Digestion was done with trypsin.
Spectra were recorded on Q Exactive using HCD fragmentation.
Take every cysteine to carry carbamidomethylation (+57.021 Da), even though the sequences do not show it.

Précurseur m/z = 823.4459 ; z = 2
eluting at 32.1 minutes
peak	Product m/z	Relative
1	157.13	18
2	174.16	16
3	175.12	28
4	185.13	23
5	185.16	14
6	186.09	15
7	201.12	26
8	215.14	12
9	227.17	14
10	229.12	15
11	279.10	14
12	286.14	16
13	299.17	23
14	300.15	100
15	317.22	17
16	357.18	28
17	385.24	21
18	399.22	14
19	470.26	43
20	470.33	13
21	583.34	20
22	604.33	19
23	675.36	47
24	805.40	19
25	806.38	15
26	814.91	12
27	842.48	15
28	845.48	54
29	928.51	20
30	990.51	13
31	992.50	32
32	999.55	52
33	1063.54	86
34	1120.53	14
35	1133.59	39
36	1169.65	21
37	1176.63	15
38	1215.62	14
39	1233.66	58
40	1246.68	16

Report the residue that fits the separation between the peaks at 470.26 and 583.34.
The interval measures 113.08 and matches leucine or isoleucine (L/I), residue mass 113.08.

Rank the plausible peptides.
LADIGIAM(ox)GIAGTEVAK, probability 99%

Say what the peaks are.
b(3) (300.15), y(11) (1063.54), y(9) (845.48), y(11)-64 (999.55), y(7) (675.36), b(5) (470.26), y(10) (992.50), int(ADIG) (357.18), y(2)-17 (201.12), int(GIAG) (299.17), b(2) (185.13), y(13)-64 (1169.65), b(6) (583.34), y(10)-64 (928.51), y(6) (604.33), a(2) (157.13), y(3) (317.22), int(DIG) (286.14), y(12) (1176.63), int(DI) (229.12), int(DIGI) (399.22)

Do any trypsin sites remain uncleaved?
No site was missed.

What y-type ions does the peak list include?
y3, y6, y7, y9, y10, y11 and y12.

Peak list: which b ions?
b2, b3, b5 and b6.

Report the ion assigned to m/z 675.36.
m/z: 675.36 | Ion: y(7) | Description: the last 7 residues (AGTEVAK), charge 1+